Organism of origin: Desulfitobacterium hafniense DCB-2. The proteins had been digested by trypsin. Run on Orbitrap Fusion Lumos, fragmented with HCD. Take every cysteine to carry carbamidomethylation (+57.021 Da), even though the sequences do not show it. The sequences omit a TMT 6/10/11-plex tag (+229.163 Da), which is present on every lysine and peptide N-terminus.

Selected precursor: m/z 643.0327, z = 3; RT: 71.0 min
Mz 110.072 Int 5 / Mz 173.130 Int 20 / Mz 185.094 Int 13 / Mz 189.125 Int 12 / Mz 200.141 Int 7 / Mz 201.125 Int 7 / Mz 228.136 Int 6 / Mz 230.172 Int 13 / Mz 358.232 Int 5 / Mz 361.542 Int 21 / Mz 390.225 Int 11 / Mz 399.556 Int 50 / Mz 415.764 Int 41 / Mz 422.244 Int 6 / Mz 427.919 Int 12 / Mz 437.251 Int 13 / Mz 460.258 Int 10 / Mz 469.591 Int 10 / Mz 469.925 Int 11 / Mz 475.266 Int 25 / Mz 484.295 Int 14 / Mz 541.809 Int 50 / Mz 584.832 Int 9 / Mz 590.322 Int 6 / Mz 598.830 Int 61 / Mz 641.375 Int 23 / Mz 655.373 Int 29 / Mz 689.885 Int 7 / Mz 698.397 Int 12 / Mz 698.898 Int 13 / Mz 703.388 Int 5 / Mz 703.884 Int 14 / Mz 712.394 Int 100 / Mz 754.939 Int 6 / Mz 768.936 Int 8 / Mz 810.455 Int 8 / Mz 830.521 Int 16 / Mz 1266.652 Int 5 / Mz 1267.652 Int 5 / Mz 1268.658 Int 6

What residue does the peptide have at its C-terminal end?
A, alanine.

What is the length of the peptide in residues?
Residues: 13.

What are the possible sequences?
QKDHDNLNITTVA
Reliability: very high, 99%

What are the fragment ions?
b8++ (712.394), b6++ (598.830), b5++ (541.809), b3++ (415.764), b7++ (655.373), TV-CO internal (173.130), b3+ (830.521), b4++ (484.295), b8-NH3++ (703.884), whole tag (230.172), y2+ (189.125), b10-H2O++ (810.455), b9++ (768.936), TV internal (201.125), NL-CO internal (200.141), b6-NH3++ (590.322), NL internal (228.136), b8-H2O++ (703.388), immonium H (110.072), b1+ (358.232)

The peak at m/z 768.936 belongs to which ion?
Ion b9++ is the peak at m/z 768.936: the first 9 residues (QKDHDNLNI), charge 2+.

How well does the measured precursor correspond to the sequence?
Calculated m/z 643.0265 implies an error of +9.7 ppm.

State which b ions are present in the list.
b1, b3, b4, b5, b6, b7, b8 and b9.

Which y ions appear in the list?
y2.